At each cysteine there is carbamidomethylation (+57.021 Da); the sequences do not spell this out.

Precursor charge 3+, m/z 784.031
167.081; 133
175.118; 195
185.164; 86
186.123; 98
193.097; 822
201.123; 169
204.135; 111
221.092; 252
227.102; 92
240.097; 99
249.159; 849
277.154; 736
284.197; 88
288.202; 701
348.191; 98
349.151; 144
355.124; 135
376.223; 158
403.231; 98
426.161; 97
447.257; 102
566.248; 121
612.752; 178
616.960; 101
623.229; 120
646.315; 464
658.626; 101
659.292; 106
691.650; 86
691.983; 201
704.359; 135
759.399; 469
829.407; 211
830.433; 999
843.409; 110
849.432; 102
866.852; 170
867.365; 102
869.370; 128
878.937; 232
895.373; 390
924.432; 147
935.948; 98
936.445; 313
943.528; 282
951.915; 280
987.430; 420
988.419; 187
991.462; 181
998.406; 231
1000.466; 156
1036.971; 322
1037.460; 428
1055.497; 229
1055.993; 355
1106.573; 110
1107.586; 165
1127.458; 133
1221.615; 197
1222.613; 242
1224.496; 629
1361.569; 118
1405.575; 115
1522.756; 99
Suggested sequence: (+42.01)-YNQFAYDGKDYIALNEDLR
Posterior probability: 90%
Lower-ranked matches: none close
Molecular formula: C106H152N26O35 | Calculated mass: 2349.0913 Da | Matched intensity: 25% | Bond coverage: 9 of 18 | Neutral mass: 2349.071 Da | Order not fixed by the main ion series: Y1-K9, N15-E16
Peaks accounted for:
167.081; 133 (?)
175.118; 195 (y1)
185.164; 86 (?)
186.123; 98 (?)
193.097; 822 (?)
201.123; 169 (?)
204.135; 111 (?)
221.092; 252 (?)
227.102; 92 (?)
240.097; 99 (?)
249.159; 849 (?)
277.154; 736 (?)
284.197; 88 (?)
288.202; 701 (y2)
348.191; 98 (int(YIA))
349.151; 144 (?)
355.124; 135 (?)
376.223; 158 (?)
403.231; 98 (y3)
426.161; 97 (?)
447.257; 102 (?)
566.248; 121 (?)
612.752; 178 (?)
616.960; 101 (?)
623.229; 120 (?)
646.315; 464 (y5)
658.626; 101 (?)
659.292; 106 (?)
691.650; 86 (?)
691.983; 201 (?)
704.359; 135 (?)
759.399; 469 (y6)
829.407; 211 (?)
830.433; 999 (y7)
843.409; 110 (?)
849.432; 102 (?)
866.852; 170 (?)
867.365; 102 (?)
869.370; 128 (?)
878.937; 232 (?)
895.373; 390 (?)
924.432; 147 (?)
935.948; 98 (?)
936.445; 313 (?)
943.528; 282 (y8)
951.915; 280 (?)
987.430; 420 (?)
988.419; 187 (?)
991.462; 181 (?)
998.406; 231 (?)
1000.466; 156 (?)
1036.971; 322 (?)
1037.460; 428 (?)
1055.497; 229 (?)
1055.993; 355 (?)
1106.573; 110 (y9)
1107.586; 165 (?)
1127.458; 133 (?)
1221.615; 197 (y10)
1222.613; 242 (y10 isotope)
1224.496; 629 (?)
1361.569; 118 (?)
1405.575; 115 (?)
1522.756; 99 (?)

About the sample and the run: Source species: Homo sapiens. Sample conditions: material: colon mucosal biopsy (sigmoid colon); clinical group: healthy; treatment: RNAlater; time: 0 min before stabilization; method: label-free nanoLC-MS/MS, Q Exactive Plus, positive HCD. Dissociation method: HCD.